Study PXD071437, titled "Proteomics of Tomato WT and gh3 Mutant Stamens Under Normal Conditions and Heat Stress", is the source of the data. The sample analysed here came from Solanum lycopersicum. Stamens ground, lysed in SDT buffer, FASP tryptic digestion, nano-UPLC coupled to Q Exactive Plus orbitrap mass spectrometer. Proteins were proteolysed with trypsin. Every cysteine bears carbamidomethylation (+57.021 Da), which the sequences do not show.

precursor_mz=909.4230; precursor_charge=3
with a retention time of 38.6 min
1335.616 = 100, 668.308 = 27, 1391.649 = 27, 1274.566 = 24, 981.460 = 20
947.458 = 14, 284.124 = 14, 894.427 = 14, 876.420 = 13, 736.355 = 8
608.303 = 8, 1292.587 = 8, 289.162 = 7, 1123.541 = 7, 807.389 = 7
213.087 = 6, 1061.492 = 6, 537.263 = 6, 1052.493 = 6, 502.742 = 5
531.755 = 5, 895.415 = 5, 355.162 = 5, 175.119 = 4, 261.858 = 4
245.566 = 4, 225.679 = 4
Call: [Gln->pyro-Glu]-QGPKPGEQAAGGSGSVPDAASSAQASSTSR (confidence 0.99)
Formula: C109H176N36O46
Precursor error: -2.5 ppm
Matched intensity: 92%
Bond coverage: 15 of 29
Source protein: Uncharacterized protein (LOC101261389, A0A3Q7IZU0)
Species: Solanum lycopersicum
Neutral mass: 2725.247 Da
What each peak is:
mz,ion
175.12,y1
213.09,int PD
284.12,int PGE
355.16,int PDAA
502.74,b11²⁺
537.26,y5
608.30,y6
668.31,y14²⁺
736.36,y7
807.39,y8
876.42,b9
894.43,y9
947.46,b10
981.46,y10
1052.49,y11
1061.49,b12
1123.54,y12
1274.57,b15-H2O
1292.59,b15
1335.62,y14
1391.65,b16